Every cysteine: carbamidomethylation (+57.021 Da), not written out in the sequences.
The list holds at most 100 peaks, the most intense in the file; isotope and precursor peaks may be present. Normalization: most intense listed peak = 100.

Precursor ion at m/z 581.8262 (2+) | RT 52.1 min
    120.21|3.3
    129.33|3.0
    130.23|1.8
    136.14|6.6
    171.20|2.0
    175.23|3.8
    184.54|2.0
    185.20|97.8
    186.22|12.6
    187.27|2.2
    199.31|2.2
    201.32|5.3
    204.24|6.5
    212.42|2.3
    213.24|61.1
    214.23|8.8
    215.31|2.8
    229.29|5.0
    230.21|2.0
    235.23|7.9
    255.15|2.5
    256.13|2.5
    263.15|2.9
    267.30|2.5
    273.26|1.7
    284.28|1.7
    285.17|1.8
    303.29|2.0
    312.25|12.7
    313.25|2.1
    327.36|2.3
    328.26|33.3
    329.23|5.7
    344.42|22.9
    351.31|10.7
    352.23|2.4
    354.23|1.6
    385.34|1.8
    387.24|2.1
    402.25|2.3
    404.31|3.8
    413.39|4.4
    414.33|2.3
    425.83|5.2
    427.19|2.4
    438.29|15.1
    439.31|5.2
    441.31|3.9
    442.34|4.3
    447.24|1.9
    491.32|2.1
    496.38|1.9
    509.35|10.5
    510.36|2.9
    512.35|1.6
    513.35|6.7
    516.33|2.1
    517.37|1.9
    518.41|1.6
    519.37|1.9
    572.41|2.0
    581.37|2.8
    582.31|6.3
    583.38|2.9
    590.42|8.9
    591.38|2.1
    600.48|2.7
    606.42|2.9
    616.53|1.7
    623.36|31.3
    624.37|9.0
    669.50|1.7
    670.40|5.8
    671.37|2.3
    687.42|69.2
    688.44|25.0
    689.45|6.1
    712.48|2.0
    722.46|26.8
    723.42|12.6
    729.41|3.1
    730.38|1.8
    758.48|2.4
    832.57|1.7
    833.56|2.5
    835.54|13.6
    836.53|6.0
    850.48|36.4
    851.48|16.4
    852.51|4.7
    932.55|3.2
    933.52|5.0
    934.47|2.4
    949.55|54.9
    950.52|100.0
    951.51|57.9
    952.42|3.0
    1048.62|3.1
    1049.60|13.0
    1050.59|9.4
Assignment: LVDLVNASFGK
Confidence: 0.99
Competing matches: -
PTMs: none | Elemental formula: C53H87N13O16 | Monoisotopic mass: 1161.6394 Da | Mass error: -1.3 ppm | Explained intensity: 56% | Bond coverage: 9 of 10 | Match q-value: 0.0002 | Measured neutral mass: 1161.638 Da
Peak identities: immonium F = 120.21, a2 = 185.20, y2 = 204.24, b2 = 213.24, y6²⁺ = 312.25, b3 = 328.26, y3 = 351.31, y3 13C = 352.23, a4 = 413.39, y4 = 438.29, y4 13C = 439.31, b4 = 441.31, y5-H2O = 491.32, y5 = 509.35, y5 13C = 510.36, y6-NH3 = 606.42, y6 = 623.36, y6 13C = 624.37, y7 = 722.46, y7 13C = 723.42, y8 = 835.54, y8 13C = 836.53, y9-H2O = 932.55, y9-NH3 = 933.52, y9-NH3 13C = 934.47, y9 = 950.52, y9 13C = 951.51, y10 = 1049.60, y10 13C = 1050.59

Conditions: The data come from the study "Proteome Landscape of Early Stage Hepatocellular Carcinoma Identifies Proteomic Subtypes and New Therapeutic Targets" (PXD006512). Species: Homo sapiens. Enzyme used for proteolysis: trypsin. MS/MS on Orbitrap Fusion, fragmentation by HCD. Low-resolution MS/MS; allow 0.5 m/z on fragment masses.